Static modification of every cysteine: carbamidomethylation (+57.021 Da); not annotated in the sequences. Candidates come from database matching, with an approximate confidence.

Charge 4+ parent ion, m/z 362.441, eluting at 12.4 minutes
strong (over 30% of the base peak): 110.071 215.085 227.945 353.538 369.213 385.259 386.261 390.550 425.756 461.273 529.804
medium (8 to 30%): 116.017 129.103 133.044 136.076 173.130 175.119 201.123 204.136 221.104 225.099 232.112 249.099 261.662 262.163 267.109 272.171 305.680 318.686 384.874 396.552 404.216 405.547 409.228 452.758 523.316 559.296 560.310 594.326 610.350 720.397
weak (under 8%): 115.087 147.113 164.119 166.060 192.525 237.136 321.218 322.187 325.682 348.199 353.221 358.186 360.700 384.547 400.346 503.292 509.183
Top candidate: CVEHALTARHPR
Assignment confidence: confident
Calculated monoisotopic mass: 1445.7310 Da
Assignments: 110.071 imm(H), 133.044 a1, 175.119 y1, 232.112 a2, 249.099 internal EH-H2O, 267.109 internal EH, 272.171 y2, 318.686 y5++, 322.187 internal HAL, 353.538 y9+++, 358.186 precursor-NH3++++, 360.700 y6-NH3++, 369.213 y6++, 396.552 y10+++, 409.228 y3, 425.756 y7++, 452.758 y8-NH3++, 461.273 y8++, 529.804 y9++, 594.326 y10++, 720.397 y6-NH3

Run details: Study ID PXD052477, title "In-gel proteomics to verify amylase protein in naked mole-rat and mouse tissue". Species listed for the study: Mus musculus and Heterocephalus glaber. Recorded for this sample: extract: in-gel tryptic digest. Proteins were digested with trypsin. Acquisition: HCD on Orbitrap Exploris 480.